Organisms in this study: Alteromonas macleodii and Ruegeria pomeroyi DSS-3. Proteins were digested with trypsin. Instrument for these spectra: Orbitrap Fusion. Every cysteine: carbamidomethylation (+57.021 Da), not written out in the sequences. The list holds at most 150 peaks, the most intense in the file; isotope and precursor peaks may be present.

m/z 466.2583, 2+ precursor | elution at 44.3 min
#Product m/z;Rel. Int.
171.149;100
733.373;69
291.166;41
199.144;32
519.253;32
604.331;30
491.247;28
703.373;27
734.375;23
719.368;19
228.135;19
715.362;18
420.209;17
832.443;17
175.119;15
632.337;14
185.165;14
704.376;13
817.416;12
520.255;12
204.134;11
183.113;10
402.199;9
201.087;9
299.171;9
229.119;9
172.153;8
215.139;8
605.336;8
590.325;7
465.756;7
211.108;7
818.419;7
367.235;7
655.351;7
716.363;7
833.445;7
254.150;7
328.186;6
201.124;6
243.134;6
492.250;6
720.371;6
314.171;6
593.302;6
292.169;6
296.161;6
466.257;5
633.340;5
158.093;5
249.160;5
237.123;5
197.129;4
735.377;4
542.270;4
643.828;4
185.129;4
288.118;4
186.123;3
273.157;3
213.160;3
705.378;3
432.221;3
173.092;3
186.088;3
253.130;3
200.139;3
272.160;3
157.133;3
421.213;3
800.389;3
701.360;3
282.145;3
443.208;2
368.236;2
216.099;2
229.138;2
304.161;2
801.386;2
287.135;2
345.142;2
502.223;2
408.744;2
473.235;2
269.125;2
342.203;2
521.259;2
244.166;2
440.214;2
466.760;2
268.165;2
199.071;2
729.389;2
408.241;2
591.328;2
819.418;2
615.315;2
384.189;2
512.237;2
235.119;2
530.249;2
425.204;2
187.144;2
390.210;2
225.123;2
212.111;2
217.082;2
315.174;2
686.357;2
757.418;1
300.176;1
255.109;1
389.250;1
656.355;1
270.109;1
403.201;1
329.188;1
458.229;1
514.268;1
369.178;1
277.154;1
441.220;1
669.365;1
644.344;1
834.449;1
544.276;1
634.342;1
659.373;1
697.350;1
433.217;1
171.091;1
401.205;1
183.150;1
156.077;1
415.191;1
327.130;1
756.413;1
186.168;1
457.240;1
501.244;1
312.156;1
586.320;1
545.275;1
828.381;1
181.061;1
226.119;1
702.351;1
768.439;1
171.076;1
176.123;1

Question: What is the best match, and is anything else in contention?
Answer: VVELAESGK - 0.99

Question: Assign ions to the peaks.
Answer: 157.13 (internal LA-CO), 171.15 (a2), 172.15 (a2 iso1), 173.09 (internal AE-CO), 185.13 (internal LA), 186.12 (y2-H2O), 199.07 (internal ES-H2O), 199.14 (b2), 201.09 (internal AE), 201.12 (internal VE-CO), 204.13 (y2), 211.11 (internal VE-H2O), 212.11 (internal VE-H2O iso1), 215.14 (internal EL-CO), 217.08 (internal ES), 225.12 (internal EL-H2O), 229.12 (internal VE), 237.12 (y5-H2O^2+), 243.13 (internal EL), 270.11 (internal AES-H2O), 273.16 (y3-H2O), 288.12 (internal AES), 291.17 (y3), 292.17 (y3 iso1), 296.16 (internal ELA-H2O), 314.17 (internal ELA), 315.17 (internal ELA iso1), 328.19 (b3), 329.19 (b3 iso1), 342.20 (internal VEL), 345.14 (internal AESG), 401.21 (internal LAES), 402.20 (y4-H2O), 403.20 (y4-H2O iso1), 420.21 (y4), 421.21 (y4 iso1), 466.26 (precursor^2+), 466.76 (precursor^2+ iso1), 473.24 (y5-H2O), 491.25 (y5), 492.25 (y5 iso1), 586.32 (y6-H2O), 604.33 (y6), 605.34 (y6 iso1), 715.36 (y7-H2O), 716.36 (y7-H2O iso1), 733.37 (y7), 734.38 (y7 iso1), 735.38 (y7 iso2), 832.44 (y8), 833.45 (y8 iso1), 834.45 (y8 iso2)
Further peaks fit a co-eluting peptide: LNALSQER/2 at m/z 465.75, with 175.12 (y1), 228.14 (b2), 299.17 (b3), 304.16 (y2), 432.22 (y3), 519.25 (y4), 632.34 (y5), 703.37 (y6), 817.42 (y7)